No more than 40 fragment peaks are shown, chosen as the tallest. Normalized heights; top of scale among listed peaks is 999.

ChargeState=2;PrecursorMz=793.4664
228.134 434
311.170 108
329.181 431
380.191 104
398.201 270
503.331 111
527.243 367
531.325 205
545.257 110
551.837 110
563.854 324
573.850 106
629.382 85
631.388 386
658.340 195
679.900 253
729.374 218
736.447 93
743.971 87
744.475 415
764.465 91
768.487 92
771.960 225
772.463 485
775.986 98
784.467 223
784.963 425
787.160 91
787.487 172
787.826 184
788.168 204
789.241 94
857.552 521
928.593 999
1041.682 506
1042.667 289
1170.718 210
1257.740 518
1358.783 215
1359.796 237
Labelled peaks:
y4: 503.331
y5: 631.388
y6: 744.475
y7: 857.552
y8: 928.593
y9: 1041.682
y10: 1170.718
y11: 1257.740
y11^2: 629.382
y12: 1358.783
y12^2: 679.900
y13^2: 736.447
b2: 228.134
b3: 329.181
b5: 545.257
b6: 658.340
b7: 729.374
b3-H2O: 311.170
b4-H2O: 398.201
b5-H2O: 527.243
p-H2O^2: 784.467
p-NH3^2: 784.963
y12+i: 1359.796
Possible peptides:
#1 (+43.01)-ALTSEIALLQSRLK [secure]
PTMs: carbamylation on the N-terminus | Molecular formula: C69H124N20O22 | Theoretical neutral mass: 1584.9199 Da | Precursor mass error: -1.0 ppm | Explained intensity: 71% | Neutral mass: 1584.918 Da

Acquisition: Sample source (organism): Homo sapiens. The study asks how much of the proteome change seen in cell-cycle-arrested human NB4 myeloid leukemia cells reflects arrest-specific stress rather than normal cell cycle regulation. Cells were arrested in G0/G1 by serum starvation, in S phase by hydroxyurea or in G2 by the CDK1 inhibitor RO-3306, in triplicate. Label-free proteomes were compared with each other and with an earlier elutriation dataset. Recorded for this sample: strain: NB4; material: cells; medium: RPMI-1640; method: label-free nanoLC-MS/MS, Q Exactive, Top10 HCD. Digestion enzyme: trypsin. Precursors were fragmented using HCD.